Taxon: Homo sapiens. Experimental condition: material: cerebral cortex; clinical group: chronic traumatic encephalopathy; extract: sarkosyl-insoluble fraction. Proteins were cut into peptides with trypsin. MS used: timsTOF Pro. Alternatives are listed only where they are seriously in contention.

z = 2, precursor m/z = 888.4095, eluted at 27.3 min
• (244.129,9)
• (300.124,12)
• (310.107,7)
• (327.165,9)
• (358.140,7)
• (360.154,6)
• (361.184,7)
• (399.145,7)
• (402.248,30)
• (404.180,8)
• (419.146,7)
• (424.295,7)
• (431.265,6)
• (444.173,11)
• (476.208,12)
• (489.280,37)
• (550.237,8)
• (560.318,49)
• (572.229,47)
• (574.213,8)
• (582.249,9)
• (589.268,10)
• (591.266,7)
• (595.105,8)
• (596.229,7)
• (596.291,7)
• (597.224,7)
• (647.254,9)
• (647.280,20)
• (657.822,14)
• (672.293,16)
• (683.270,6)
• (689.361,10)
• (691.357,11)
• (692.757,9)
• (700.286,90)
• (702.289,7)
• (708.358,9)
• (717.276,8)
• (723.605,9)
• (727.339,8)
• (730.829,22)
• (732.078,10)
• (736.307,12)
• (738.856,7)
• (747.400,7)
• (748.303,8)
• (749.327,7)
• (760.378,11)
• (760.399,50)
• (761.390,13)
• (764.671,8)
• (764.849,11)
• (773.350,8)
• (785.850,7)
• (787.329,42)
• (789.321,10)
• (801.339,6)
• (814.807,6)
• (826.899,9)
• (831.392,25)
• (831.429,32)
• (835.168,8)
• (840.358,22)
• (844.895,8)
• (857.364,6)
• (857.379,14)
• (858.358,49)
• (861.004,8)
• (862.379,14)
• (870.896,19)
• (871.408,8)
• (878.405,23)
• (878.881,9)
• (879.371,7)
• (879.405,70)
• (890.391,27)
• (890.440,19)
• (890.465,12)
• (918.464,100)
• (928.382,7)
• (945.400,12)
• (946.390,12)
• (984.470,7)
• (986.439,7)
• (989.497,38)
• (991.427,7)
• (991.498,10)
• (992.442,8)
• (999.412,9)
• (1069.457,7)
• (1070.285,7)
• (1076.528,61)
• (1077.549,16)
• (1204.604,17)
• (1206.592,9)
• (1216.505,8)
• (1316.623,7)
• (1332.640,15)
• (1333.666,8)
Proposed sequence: DPSGSQQSASAAEASGGLR
Probability: 99%
Close rivals: none found
Mods: none | Elemental formula: C69H114N24O31 | Bonds covered: 12 of 18 | Organism: Homo sapiens
What each peak is: b(3)+ (300.12) | SGSQ internal (360.15) | y(4)+ (402.25) | b(5)+ (444.17) | y(5)+ (489.28) | y(6)+ (560.32) | b(6)+ (572.23) | y(14)-H2O++ (657.82) | a(7)+ (672.29) | b(7)-NH3+ (683.27) | y(7)+ (689.36) | b(7)+ (700.29) | y(16)++ (738.86) | y(8)+ (760.40) | b(8)+ (787.33) | y(9)+ (831.43) | b(9)-H2O+ (840.36) | b(9)+ (858.36) | prec-H2O++ (879.41) | y(10)+ (918.46) | b(10)-NH3+ (928.38) | b(10)+ (945.40) | y(11)+ (989.50) | b(11)-NH3+ (999.41) | b(12)-H2O+ (1069.46) | y(12)+ (1076.53) | y(13)+ (1204.60) | b(13)+ (1216.51) | y(14)+ (1332.64)